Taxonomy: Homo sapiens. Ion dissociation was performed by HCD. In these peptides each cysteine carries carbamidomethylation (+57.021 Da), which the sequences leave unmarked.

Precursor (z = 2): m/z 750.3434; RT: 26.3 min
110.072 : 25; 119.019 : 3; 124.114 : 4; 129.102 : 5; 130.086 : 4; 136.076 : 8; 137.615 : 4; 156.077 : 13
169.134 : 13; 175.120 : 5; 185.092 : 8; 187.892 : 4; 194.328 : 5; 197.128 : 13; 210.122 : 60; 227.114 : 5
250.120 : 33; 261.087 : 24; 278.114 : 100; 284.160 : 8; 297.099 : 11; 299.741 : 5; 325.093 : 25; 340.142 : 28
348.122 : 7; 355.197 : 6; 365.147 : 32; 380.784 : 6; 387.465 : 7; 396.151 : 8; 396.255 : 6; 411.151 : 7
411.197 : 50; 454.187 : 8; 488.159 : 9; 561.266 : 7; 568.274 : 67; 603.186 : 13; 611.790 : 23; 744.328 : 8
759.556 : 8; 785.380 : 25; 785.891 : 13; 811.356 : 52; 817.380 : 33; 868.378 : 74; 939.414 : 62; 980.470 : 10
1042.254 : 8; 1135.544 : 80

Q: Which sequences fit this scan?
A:
* NYSPVAGPSSEPSAH - 99%

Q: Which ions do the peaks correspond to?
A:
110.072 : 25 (imm(H)); 119.019 : 3 (?); 124.114 : 4 (?); 129.102 : 5 (?); 130.086 : 4 (?); 136.076 : 8 (imm(Y)); 137.615 : 4 (?); 156.077 : 13 (y(1))
169.134 : 13 (PV-28 internal); 175.120 : 5 (?); 185.092 : 8 (SP internal); 187.892 : 4 (?); 194.328 : 5 (?); 197.128 : 13 (PV internal); 210.122 : 60 (?); 227.114 : 5 (y(2))
250.120 : 33 (a(2)); 261.087 : 24 (b(2)-17); 278.114 : 100 (b(2)); 284.160 : 8 (SPV internal); 297.099 : 11 (?); 299.741 : 5 (?); 325.093 : 25 (?); 340.142 : 28 (?)
348.122 : 7 (b(3)-17); 355.197 : 6 (SPVA internal); 365.147 : 32 (b(3)); 380.784 : 6 (?); 387.465 : 7 (?); 396.151 : 8 (?); 396.255 : 6 (?); 411.151 : 7 (?)
411.197 : 50 (y(4)); 454.187 : 8 (?); 488.159 : 9 (?); 561.266 : 7 (b(5)); 568.274 : 67 (y(12)^2); 603.186 : 13 (?); 611.790 : 23 (y(13)^2); 744.328 : 8 (?)
759.556 : 8 (?); 785.380 : 25 (?); 785.891 : 13 (?); 811.356 : 52 (y(8)); 817.380 : 33 (?); 868.378 : 74 (y(9)); 939.414 : 62 (y(10)); 980.470 : 10 (?)
1042.254 : 8 (?); 1135.544 : 80 (y(12))

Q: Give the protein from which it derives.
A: Zinc finger protein Pegasus (IKZF5, Q9H5V7), residues 323 to 337.

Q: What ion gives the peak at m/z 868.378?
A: The identity of the m/z 868.378 peak is y(9): the last 9 residues (GPSSEPSAH), charge 1+.

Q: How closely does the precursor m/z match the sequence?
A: Calculated m/z: 750.3417; error: +2.3 ppm.